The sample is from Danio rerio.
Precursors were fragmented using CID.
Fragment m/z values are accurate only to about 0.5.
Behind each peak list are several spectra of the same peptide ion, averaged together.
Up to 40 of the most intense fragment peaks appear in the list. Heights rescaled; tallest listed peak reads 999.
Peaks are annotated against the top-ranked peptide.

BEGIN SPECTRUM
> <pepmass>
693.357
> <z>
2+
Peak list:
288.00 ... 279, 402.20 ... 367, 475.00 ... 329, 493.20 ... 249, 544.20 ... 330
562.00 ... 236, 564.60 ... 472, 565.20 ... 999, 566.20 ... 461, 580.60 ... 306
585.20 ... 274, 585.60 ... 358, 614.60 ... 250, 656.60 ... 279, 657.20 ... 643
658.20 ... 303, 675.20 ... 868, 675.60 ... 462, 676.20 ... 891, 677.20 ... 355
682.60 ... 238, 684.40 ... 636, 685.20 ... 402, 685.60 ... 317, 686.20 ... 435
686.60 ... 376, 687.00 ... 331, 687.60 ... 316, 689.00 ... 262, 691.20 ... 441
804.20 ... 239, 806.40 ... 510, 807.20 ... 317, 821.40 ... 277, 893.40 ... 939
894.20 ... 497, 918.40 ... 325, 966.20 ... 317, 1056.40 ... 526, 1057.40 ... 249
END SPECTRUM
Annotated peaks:
y2 +IR: 288.00
y3 +N: 402.20
y4 +Y: 565.20
y6 +IQ: 806.40
y7 +S: 893.40
y8 +Y: 1056.40
y9++ +I: 585.20
b4: 493.20
b7 +SIQ: 821.40
b7-NH3: 804.20
precursor-H2O++: 684.40
y4 isotope: 566.20
y8 isotope: 1057.40
Interpretation: ESIYSIQYNIR - 0.99
Mods: none; Share of listed intensity explained: 36%; Backbone bonds with an ion: 7 of 10